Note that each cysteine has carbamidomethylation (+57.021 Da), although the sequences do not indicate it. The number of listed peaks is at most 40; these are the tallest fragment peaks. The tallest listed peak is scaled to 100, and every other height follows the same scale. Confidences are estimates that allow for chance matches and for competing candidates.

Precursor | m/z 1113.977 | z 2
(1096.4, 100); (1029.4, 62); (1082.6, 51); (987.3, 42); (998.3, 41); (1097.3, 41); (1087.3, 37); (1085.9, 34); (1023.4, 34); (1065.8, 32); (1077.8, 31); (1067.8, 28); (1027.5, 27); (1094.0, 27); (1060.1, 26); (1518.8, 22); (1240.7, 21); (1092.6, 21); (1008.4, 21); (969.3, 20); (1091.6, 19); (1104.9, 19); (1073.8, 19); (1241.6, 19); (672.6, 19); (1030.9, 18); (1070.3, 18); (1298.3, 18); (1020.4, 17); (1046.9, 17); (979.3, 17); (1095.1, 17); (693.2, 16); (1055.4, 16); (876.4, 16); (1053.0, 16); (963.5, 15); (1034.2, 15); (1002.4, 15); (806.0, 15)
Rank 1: [+42.0106]-LGYGGGYGGYGYGSGFGGYGYR (confidence 35%)
Ions assigned: 672.6 (y6), 876.4 (y8), 963.5 (y9), 1020.4 (y10), 1240.7 (y12), 1008.4 (y20^2), 987.3 (b10), 1241.6 (y12+i)

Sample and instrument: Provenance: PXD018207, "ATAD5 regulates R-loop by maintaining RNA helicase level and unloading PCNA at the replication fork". Material from Homo sapiens was analysed. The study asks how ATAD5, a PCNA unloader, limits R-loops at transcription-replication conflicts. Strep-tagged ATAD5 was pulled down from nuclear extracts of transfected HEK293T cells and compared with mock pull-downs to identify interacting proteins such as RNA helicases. Sample conditions: strain: HEK293T; material: nuclear extract; extract: Strep-Tactin pull-down. The protease used was trypsin. Spectra were recorded on Orbitrap Fusion Lumos using CID fragmentation. Fragment m/z values are accurate only to about 0.5.